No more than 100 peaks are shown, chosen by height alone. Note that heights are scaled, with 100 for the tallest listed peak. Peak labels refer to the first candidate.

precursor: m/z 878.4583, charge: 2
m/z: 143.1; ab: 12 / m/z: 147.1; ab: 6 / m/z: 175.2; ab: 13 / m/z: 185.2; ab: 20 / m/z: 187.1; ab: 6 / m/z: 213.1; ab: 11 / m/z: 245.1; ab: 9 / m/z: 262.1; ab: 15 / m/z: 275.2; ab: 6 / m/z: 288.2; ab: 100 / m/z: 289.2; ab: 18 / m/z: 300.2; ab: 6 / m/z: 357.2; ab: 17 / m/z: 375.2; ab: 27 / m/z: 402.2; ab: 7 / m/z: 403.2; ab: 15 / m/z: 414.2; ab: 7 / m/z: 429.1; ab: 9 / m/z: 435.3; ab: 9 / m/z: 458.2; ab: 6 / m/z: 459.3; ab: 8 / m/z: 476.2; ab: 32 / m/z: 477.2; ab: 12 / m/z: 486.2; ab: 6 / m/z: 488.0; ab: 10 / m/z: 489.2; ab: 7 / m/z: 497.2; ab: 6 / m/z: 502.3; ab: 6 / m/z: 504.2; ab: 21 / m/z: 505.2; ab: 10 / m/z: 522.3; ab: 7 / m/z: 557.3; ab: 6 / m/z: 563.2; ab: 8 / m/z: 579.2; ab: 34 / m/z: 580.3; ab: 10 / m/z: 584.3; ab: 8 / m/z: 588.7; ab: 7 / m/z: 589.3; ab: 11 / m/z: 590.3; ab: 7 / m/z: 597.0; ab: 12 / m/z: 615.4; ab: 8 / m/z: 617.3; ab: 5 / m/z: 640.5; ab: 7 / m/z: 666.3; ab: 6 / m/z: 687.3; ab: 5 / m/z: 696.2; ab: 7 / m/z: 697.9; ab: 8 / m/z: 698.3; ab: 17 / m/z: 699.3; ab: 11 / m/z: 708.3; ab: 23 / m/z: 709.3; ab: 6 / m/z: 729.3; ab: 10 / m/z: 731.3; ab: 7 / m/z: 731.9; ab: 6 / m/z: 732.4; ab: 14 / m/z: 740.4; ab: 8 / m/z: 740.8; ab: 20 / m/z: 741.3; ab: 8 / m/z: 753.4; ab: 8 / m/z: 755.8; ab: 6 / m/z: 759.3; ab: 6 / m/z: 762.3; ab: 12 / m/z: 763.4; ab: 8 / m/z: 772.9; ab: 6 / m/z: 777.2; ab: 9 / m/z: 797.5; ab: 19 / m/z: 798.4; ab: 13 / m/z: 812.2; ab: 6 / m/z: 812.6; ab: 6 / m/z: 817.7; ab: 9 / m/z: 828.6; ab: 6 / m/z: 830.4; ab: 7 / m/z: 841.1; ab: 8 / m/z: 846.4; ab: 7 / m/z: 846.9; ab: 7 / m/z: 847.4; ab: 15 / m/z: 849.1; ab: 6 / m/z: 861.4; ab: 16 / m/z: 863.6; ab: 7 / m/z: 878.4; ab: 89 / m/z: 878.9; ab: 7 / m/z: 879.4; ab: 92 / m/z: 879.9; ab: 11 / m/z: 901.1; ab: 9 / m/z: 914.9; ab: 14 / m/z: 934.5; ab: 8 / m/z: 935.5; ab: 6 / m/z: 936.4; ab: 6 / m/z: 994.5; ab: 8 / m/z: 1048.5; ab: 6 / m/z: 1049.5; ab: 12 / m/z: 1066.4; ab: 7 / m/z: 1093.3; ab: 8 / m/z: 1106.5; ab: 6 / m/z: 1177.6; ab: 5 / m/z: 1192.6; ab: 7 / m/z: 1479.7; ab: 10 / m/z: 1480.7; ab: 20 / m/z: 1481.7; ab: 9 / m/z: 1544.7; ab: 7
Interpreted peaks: y1 +R = 175.2, y2 +L = 288.2, y3 +D = 403.2, y4 +V = 502.3, y5 +L = 615.4, y6 +M[Oxidation] = 762.3, y7 +V = 861.4, b2 +IV = 213.1, b3 +S = 300.2, b4 +G = 357.2, b5 +G = 414.2, b10 = 994.5, b6-H2O = 497.2, b8-H2O = 740.4, b8-NH3 = 741.3, a2 = 185.2, y6 13C = 763.4
Best match: IVSGGTENHVM[Oxidation]LVDLR (near certain)
Backbone bonds with an ion: 11 of 15
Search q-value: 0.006
Species: Trichodesmium erythraeum
Residues whose order the peaks leave open: I1-V2, T6-H9

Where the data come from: Species sampled: Trichodesmium erythraeum IMS101. The sample: strain: IMS101. Protease: trypsin. Which instrument? Orbitrap Fusion. The fragment scans are low resolution (about ±0.5 m/z).